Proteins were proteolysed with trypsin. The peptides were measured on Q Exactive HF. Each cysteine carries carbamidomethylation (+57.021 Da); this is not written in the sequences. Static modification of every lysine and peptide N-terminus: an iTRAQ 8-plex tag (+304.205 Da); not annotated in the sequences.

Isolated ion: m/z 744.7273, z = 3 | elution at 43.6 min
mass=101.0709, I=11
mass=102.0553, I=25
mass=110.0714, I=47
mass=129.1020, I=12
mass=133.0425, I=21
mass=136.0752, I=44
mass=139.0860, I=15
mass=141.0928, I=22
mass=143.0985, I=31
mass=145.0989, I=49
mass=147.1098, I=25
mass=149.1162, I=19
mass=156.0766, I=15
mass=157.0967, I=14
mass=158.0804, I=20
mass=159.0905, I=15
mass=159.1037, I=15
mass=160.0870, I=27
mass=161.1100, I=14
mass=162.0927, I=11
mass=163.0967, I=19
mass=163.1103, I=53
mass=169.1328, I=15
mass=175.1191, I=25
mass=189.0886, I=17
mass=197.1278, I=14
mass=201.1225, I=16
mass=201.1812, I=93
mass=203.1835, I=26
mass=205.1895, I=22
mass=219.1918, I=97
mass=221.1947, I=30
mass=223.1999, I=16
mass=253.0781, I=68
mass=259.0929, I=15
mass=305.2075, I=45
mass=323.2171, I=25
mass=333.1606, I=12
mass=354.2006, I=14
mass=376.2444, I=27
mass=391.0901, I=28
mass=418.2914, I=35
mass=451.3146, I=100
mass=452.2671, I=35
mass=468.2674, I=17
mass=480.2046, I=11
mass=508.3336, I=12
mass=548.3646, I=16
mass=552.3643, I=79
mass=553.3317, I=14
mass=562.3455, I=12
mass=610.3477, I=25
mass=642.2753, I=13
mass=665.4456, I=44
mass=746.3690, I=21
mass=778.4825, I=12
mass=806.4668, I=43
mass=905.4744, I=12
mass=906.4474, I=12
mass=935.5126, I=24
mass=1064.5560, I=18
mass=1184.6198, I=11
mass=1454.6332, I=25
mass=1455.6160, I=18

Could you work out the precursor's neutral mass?
(m/z − 1.00728) × 3 = 2231.160 Da.

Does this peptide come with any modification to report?
No, there is none to report.

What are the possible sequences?
FTGPVEECDDILTK
Estimated probability: 99%

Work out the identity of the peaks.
{"102.0553": "E immonium", "133.0425": "C(cam) immonium", "391.0901": "int CDD", "451.3146": "y1", "552.3643": "y2", "553.3317": "b2", "610.3477": "b3", "665.4456": "y3", "806.4668": "b5", "935.5126": "b6", "1064.5560": "b7", "1454.6332": "b10"}

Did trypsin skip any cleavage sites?
The peptide contains none.

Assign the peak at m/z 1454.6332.
At m/z 1454.6332: b10, corresponding to the first 10 residues (FTGPVEECDD), charge 1+.

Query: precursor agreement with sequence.
Error in ppm: -0.2 (calculated m/z 744.7274).

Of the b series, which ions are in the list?
b2, b3, b5, b6, b7 and b10.